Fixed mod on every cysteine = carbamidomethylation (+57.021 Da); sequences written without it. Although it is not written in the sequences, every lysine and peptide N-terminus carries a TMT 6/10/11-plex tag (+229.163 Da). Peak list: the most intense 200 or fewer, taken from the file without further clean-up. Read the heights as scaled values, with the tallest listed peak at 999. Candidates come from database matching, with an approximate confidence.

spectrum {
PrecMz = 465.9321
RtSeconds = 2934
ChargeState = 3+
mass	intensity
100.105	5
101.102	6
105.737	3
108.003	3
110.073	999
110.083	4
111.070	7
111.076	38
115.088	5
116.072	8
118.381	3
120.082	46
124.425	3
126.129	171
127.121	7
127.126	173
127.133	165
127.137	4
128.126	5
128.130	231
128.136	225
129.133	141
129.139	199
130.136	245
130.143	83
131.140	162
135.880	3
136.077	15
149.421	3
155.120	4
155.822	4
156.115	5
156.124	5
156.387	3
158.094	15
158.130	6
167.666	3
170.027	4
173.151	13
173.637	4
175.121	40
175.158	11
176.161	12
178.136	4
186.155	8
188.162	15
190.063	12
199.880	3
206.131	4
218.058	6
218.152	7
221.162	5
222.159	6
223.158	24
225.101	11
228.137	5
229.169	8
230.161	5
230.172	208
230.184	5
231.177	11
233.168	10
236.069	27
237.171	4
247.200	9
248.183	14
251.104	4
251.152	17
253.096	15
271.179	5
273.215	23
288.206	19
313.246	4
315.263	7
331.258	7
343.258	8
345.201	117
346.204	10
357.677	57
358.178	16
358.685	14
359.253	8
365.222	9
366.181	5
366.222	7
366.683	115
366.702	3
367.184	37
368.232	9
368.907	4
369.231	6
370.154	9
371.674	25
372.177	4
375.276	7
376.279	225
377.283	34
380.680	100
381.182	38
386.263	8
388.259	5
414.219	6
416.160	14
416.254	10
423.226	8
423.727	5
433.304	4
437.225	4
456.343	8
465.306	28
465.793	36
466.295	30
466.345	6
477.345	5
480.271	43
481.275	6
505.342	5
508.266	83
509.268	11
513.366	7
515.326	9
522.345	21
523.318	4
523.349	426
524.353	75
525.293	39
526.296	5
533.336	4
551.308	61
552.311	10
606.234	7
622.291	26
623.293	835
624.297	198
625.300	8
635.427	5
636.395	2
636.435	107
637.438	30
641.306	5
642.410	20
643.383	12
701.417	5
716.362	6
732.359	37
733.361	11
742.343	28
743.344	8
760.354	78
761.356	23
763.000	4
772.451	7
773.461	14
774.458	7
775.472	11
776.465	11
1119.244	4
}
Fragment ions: 376.279: y1; 523.349: y2; 636.435: y3; 345.201: b1; 508.266: b2; 623.293: b3; 760.354: b4; 380.680: b4^2+; 437.225: b5^2+; 359.253: y1-17; 505.342: y2-18; 742.343: b4-18; 371.674: b4-18^2+; 480.271: a2; 732.359: a4; 223.158: int(HL-28); 225.101: int(DH-28); 251.152: int(HL); 253.096: int(DH); 366.181: int(DHL); 416.160: int(YDH); 110.073: immonium H; 120.082: immonium F; 136.077: immonium Y; 230.172: cleaved tag; 126.129: reporter; 127.121: reporter; 127.126: reporter; 127.133: reporter; 127.137: reporter; 128.126: reporter; 128.130: reporter; 128.136: reporter; 129.133: reporter; 129.139: reporter; 130.136: reporter; 130.143: reporter; 131.140: reporter; 111.076: immonium H 13C; 231.177: cleaved tag 13C; 346.204: b1 13C; 372.177: b4-18^2+ 13C; 377.283: y1 13C; 381.182: b4^2+ 13C; 481.275: a2 13C; 509.268: b2 13C; 524.353: y2 13C; 624.297: b3 13C; 625.300: b3 13C2; 637.438: y3 13C; 733.361: a4 13C; 743.344: b4-18 13C; 761.356: b4 13C
Top candidate: DYDHLFK
Reliability: very high, 99%
Alternatives: none close
Molecular formula: C60[13C]8H100N12[15N]2O17 | Precursor error: +10.4 ppm | Share of listed intensity explained: 83% | Cleavages seen: 6 of 6 | Neutral mass: 1394.774 Da

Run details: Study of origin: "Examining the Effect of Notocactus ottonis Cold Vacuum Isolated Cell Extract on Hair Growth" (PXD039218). Experimental condition: organism: Mus musculus; material: skin; treatment: vehicle (propylene glycol, ethanol, water); time: 1 week; fraction: 4. Digest: trypsin. Which instrument and fragmentation? Q Exactive and HCD.